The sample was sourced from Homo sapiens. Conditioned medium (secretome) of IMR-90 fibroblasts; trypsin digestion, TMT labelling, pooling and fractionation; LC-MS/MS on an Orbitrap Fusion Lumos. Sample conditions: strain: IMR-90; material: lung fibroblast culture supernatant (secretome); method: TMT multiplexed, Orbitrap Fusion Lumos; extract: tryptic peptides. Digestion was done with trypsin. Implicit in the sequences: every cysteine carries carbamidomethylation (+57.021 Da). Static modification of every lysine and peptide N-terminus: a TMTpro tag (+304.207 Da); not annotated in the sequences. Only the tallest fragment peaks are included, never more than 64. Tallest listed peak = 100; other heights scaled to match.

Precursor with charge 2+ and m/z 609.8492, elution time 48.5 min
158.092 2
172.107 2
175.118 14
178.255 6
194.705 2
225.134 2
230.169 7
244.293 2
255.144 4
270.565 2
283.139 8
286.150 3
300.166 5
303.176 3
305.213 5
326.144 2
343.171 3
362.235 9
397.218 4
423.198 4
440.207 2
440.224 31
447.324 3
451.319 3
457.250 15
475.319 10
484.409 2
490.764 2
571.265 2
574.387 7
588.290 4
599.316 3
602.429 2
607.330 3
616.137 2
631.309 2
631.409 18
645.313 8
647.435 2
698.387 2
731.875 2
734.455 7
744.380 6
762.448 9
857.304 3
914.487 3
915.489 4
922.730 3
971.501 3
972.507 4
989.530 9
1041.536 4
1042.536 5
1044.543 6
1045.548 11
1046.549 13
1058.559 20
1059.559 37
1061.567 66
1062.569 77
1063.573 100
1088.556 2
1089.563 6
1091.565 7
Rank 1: GIVGMPGQR - 99%
Theoretical neutral mass: 1217.6875 Da
Error: -3.0 ppm
Share of listed intensity explained: 27%
Cleavages seen: 7 of 8
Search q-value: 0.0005
Protein's organism: Homo sapiens
Measured neutral mass: 1217.684 Da
Order not fixed by the main ion series: P6-G7
Peak labels: 175.12 = y1 +R; 303.18 = y2 +Q; 457.25 = y4 +PG; 588.29 = y5 +M; 645.31 = y6 +G; 744.38 = y7 +V; 362.24 = b1 +G; 475.32 = b2 +I; 574.39 = b3 +V; 631.41 = b4 +G; 762.45 = b5 +M; 158.09 = y1-NH3; 286.15 = y2-NH3; 343.17 = y3-NH3; 440.22 = y4-NH3; 571.27 = y5-NH3; 447.32 = a2; 734.46 = a5; 283.14 = internal-PGQ; 305.21 = whole tag